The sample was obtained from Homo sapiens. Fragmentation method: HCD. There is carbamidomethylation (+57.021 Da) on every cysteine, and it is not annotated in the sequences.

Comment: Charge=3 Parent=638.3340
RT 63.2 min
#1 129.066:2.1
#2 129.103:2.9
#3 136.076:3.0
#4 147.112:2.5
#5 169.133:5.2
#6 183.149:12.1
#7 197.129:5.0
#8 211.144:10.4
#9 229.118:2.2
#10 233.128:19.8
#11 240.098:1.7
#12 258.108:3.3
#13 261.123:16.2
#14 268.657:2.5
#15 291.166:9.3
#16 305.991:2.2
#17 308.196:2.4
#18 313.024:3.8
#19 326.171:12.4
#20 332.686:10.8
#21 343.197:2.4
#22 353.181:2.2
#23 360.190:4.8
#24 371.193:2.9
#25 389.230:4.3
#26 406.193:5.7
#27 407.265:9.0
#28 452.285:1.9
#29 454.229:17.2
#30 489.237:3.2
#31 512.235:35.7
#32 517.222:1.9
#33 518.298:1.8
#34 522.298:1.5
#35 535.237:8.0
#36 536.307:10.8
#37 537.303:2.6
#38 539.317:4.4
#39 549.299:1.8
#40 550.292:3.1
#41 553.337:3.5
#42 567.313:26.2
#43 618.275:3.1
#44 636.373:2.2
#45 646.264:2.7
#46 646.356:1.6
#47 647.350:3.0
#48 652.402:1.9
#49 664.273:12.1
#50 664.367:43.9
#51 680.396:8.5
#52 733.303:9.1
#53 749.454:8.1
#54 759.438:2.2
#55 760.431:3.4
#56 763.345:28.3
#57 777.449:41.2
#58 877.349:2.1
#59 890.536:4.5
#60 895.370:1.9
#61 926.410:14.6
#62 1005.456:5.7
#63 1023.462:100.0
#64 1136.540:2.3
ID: PIPVEQLIPYVEEDGSK [secure, 99%]
Error: -1.5 ppm
Bond coverage: 14 of 16
Protein: Mediator of RNA polymerase II transcription subunit 30 (MED30, Q96HR3)
Location: 108-124
Observed mass: 1911.980 Da
Identified fragments: 129.103 [y1-H2O+]; 136.076 [Imm-Y]; 147.112 [y1+]; 169.133 [internal-PV-CO]; 183.149 [a2+]; 197.129 [internal-PV]; 211.144 [b2+]; 229.118 [internal-VE]; 233.128 [internal-PY-CO]; 240.098 [internal-EQ-H2O]; 258.108 [internal-EQ]; 261.123 [internal-PY]; 291.166 [y3+]; 308.196 [b3+]; 326.171 [internal-PVE]; 353.181 [internal-EQL-H2O]; 360.190 [internal-PYV]; 371.193 [internal-EQL]; 406.193 [y4+]; 407.265 [b4+]; 452.285 [internal-QLIP]; 454.229 [internal-PVEQ]; 489.237 [internal-PYVE]; 512.235 [y9++]; 517.222 [y5-H2O+]; 518.298 [b5-H2O+]; 535.237 [y5+]; 536.307 [b5+]; 567.313 [internal-PVEQL]; 618.275 [internal-PYVEE]; 636.373 [a6+]; 646.264 [y6-H2O+]; 646.356 [b6-H2O+]; 664.273 [y6+]; 664.367 [b6+]; 680.396 [internal-PVEQLI]; 733.303 [internal-PYVEED]; 749.454 [a7+]; 759.438 [b7-H2O+]; 760.431 [b7-NH3+]; 763.345 [y7+]; 777.449 [b7+]; 890.536 [b8+]; 926.410 [y8+]; 1005.456 [y9-H2O+]; 1023.462 [y9+]; 1136.540 [y10+]